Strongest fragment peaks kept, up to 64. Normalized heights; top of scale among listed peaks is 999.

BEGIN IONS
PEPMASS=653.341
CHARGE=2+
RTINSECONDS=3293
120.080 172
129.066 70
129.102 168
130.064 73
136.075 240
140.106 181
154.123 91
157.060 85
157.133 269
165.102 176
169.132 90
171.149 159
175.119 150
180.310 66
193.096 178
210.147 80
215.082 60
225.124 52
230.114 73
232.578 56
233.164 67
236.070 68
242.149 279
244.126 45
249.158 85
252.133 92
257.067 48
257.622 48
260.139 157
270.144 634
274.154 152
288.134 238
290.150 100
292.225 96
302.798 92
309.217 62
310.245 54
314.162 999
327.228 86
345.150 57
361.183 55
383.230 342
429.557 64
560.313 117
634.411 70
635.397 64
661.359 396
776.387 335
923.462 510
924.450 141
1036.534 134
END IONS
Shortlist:
- [Formyl]-QIIFDTGVTQR 90%
Modified residues: formylation on the N-terminus
Formula: C57H92N16O19
Calculated mass: 1304.6725 Da
Share of listed intensity explained: 41%
Bonds covered: 7 of 10
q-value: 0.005
Measured neutral mass: 1304.667 Da
Explained peaks: {"120.080": "imm(F)", "129.066": "a1", "157.060": "b1", "175.119": "y1", "230.114": "int. TQ", "242.149": "a2", "252.133": "b2-18", "270.144": "b2", "383.230": "b3", "560.313": "y5", "661.359": "y6", "776.387": "y7", "923.462": "y8", "1036.534": "y9"}

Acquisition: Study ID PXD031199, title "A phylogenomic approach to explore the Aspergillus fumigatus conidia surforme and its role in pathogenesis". Protease: trypsin. Analysis was carried out on Q Exactive HF.